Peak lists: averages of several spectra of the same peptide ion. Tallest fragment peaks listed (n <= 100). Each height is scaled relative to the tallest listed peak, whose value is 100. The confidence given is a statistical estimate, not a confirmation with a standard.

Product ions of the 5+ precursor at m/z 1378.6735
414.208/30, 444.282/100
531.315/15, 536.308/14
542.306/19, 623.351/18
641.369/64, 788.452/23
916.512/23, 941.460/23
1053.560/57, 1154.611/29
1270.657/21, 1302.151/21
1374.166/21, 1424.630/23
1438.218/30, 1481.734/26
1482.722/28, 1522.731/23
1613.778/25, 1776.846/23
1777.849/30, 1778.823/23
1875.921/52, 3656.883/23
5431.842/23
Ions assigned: 444.282 = y4 | 531.315 = y5 +S | 788.452 = y8 +GLS | 916.512 = y9 +Q | 1053.560 = y10 +H | 1154.611 = y11 +T | 1613.778 = y15 | 1776.846 = y16 +Y | 1875.921 = y17 +V | 1374.166 = y24++ | 1438.218 = y25++ +K | 1482.722 = y40+++ | 414.208 = b3 +VQW | 542.306 = b4 +K | 641.369 = b5 +V | 941.460 = b8 +DNA | 623.351 = b5-H2O | 1777.849 = y16 M+1 | 1778.823 = y16 M+2
Peptide call: VQWKVDNALQSGNSQESVTEQDSKDSTYSLSSTLTLSKADYEKHKVYAC(+57.02)EVTHQGLSSPVTK, 0.90
Share of listed intensity explained: 78%; Bonds covered: 16 of 61; Stretches of unproven order: V1-W3, D6-A8, L9-D22, S23-S37, A39-K45, A48-V51, G55-S57, P59-K62

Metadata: Note that fragmentation was by HCD.